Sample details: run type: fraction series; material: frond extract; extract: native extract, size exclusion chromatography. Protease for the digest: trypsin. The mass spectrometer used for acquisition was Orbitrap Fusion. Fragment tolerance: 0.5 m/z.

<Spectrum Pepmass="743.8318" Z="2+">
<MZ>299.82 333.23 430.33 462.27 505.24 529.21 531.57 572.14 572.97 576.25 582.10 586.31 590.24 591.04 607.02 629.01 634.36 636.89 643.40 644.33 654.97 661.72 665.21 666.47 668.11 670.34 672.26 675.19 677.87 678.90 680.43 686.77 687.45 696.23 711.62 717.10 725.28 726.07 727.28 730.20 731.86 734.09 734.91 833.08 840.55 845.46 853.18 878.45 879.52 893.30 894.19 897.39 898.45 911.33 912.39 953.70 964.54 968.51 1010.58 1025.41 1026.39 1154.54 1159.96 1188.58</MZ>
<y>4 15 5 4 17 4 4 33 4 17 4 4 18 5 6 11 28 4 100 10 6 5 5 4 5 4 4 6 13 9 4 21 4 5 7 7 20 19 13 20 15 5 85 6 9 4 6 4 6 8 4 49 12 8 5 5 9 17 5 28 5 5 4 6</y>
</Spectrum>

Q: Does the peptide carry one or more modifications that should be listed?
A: No reportable modification.

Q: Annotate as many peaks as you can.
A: 333.23 y3 +GTR, 505.24 y5 +GD, 576.25 y6 +A, 840.55 y8 +TY, 897.39 y9 +G, 968.51 y10 +A, 1025.41 y11 +G, 1188.58 y12 +Y, 643.40 y13^2 +P, 686.77 y14^2 +S, 462.27 b5, 590.24 b7 +GA, 911.33 b10 +GTY, 1154.54 b13 +AGD, 634.36 y13-18^2, 677.87 y14-18^2, 572.14 b7-18, 893.30 b10-18, 734.91 p-18^2, 572.97 b7-18 M+1, 591.04 b7 M+1, 894.19 b10-18 M+1, 898.45 y9 M+1, 912.39 b10 M+1, 1026.39 y11 M+1

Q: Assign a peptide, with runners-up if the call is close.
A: GGSPYGAGTYAGDGTR
ID confidence: confident, 99%